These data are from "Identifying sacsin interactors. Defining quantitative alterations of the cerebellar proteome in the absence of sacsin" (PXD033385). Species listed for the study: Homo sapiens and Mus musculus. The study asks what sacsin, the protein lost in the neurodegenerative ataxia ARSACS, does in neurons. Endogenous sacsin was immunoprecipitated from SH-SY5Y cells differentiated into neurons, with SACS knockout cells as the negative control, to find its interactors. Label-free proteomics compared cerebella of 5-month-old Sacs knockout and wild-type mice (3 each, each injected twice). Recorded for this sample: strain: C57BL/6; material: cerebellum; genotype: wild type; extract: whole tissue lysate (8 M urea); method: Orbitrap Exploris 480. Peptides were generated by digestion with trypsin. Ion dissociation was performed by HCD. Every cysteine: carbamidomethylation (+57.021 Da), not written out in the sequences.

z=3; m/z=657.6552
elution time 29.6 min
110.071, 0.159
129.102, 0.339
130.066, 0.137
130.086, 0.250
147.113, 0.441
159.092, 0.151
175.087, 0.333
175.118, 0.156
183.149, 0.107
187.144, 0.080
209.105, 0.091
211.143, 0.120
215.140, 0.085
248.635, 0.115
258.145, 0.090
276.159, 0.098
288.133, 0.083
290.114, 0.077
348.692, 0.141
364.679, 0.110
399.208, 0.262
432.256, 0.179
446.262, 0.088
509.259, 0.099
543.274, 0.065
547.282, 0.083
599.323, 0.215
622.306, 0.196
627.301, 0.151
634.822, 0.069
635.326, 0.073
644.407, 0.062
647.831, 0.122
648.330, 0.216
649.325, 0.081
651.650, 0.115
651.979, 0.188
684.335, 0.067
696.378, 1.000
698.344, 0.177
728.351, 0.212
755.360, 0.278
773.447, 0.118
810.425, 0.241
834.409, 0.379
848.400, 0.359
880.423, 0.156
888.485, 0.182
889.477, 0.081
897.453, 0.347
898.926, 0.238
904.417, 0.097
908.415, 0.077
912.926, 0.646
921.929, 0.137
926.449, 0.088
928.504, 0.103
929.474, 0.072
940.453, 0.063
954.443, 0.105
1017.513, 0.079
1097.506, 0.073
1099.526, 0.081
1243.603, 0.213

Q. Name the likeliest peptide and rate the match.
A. RNQPMTPEAVRDNWEK [99%]

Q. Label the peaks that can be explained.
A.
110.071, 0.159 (?)
129.102, 0.339 (y1-18)
130.066, 0.137 (y2-17^2)
130.086, 0.250 (y1-17)
147.113, 0.441 (y1)
159.092, 0.151 (W immonium)
175.087, 0.333 (?)
175.118, 0.156 (?)
183.149, 0.107 (?)
187.144, 0.080 (?)
209.105, 0.091 (?)
211.143, 0.120 (?)
215.140, 0.085 (?)
248.635, 0.115 (b4^2)
258.145, 0.090 (y2-18)
276.159, 0.098 (y2)
288.133, 0.083 (?)
290.114, 0.077 (?)
348.692, 0.141 (?)
364.679, 0.110 (b6^2)
399.208, 0.262 (b3)
432.256, 0.179 (?)
446.262, 0.088 (?)
509.259, 0.099 (y8^2)
543.274, 0.065 (?)
547.282, 0.083 (?)
599.323, 0.215 (?)
622.306, 0.196 (y10^2)
627.301, 0.151 (b5)
634.822, 0.069 (?)
635.326, 0.073 (?)
644.407, 0.062 (?)
647.831, 0.122 (?)
648.330, 0.216 (?)
649.325, 0.081 (?)
651.650, 0.115 (precursor-18^3)
651.979, 0.188 (precursor-17^3)
684.335, 0.067 (?)
696.378, 1.000 (?)
698.344, 0.177 (b12^2)
728.351, 0.212 (b6)
755.360, 0.278 (b13^2)
773.447, 0.118 (?)
810.425, 0.241 (?)
834.409, 0.379 (?)
848.400, 0.359 (b14^2)
880.423, 0.156 (?)
888.485, 0.182 (?)
889.477, 0.081 (?)
897.453, 0.347 (?)
898.926, 0.238 (y15-18^2)
904.417, 0.097 (b15-17^2)
908.415, 0.077 (?)
912.926, 0.646 (b15^2)
921.929, 0.137 (?)
926.449, 0.088 (a8)
928.504, 0.103 (?)
929.474, 0.072 (?)
940.453, 0.063 (?)
954.443, 0.105 (b8)
1017.513, 0.079 (y8)
1097.506, 0.073 (?)
1099.526, 0.081 (?)
1243.603, 0.213 (y10)

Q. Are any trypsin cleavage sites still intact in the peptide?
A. Yes; the enzyme missed 2, after R1 and R11.